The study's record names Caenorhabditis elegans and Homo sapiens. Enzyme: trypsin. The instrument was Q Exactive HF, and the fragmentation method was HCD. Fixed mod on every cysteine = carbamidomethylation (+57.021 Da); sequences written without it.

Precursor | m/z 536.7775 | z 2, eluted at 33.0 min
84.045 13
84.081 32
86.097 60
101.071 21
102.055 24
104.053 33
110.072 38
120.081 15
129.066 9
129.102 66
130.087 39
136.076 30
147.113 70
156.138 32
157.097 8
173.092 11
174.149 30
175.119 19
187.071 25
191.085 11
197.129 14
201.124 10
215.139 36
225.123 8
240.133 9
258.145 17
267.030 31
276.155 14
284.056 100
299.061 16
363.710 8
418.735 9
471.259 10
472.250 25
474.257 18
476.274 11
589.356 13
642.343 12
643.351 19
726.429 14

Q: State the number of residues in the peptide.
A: 9 residues in total.

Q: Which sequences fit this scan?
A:
1. MSQHLESLK (0.99)

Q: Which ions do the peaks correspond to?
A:
84.045: immonium E-H2O
84.081: immonium K-NH3
86.097: immonium L/I
101.071: immonium Q
102.055: immonium E
104.053: immonium M
110.072: immonium H
129.102: y1-H2O
130.087: y1-NH3
147.113: y1
191.085: a2
363.710: y6^2
418.735: y7-H2O^2
471.259: y8^2
476.274: y4
589.356: y5
726.429: y6

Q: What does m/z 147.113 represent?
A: You are looking at y1 at m/z 147.113, which corresponds to the last residue (K), charge 1+.